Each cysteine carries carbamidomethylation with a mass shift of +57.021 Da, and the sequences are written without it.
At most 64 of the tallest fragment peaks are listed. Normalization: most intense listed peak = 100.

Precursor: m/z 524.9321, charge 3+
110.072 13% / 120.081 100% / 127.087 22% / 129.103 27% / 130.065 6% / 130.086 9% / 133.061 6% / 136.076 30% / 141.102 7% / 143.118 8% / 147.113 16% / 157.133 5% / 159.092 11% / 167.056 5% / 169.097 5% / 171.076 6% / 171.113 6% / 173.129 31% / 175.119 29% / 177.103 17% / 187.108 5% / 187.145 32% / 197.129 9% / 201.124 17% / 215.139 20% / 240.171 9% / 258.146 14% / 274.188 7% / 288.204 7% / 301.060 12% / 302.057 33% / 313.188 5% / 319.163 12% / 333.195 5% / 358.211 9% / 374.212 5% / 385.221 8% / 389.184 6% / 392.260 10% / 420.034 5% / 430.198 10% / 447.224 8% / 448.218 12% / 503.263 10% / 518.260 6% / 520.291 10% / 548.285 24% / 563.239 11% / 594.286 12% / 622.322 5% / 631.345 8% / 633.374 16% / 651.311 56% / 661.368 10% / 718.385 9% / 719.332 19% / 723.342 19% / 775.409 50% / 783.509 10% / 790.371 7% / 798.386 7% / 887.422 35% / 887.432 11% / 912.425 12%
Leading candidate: LRDYLGGFGFQGDK
Reliability: secure, 99%
Modifications: none
Elemental formula: C72H105N19O21
Intensity explained: 48%
Cleavages seen: 10 of 13
Precursor neutral mass: 1571.774 Da
Stretches of unproven order: L1-D3, G12-D13
Interpreted peaks: 147.113 is y(1), 319.163 is y(3), 447.224 is y(4), 594.286 is y(5), 651.311 is y(6), 798.386 is y(7), 912.425 is y(9), 385.221 is b(3), 548.285 is b(4), 661.368 is b(5), 718.385 is b(6), 775.409 is b(7), 129.103 is y(1)-H2O, 130.086 is y(1)-NH3, 430.198 is y(4)-NH3, 127.087 is b(2)-NH3(2+), 520.291 is a(4), 633.374 is a(5), 143.118 is int. LG-CO, 171.113 is int. LG, 120.081 is Imm-F, 136.076 is Imm-Y

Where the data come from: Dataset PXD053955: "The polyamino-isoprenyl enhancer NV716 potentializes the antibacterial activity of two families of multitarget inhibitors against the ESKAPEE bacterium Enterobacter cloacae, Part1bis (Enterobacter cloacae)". The sample was prepared from Enterobacter cloacae. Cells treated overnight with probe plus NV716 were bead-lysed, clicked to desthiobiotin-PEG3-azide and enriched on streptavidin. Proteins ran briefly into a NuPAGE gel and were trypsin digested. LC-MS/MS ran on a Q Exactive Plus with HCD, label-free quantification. Sample conditions: strain: ATCC 23355; material: cell lysate; extract: streptavidin enrichment of click-labelled proteins. The protease here was trypsin. Tandem mass spectra were obtained on Q Exactive Plus. Fragment m/z values are singly charged equivalents where a charge could be assigned, and as recorded otherwise.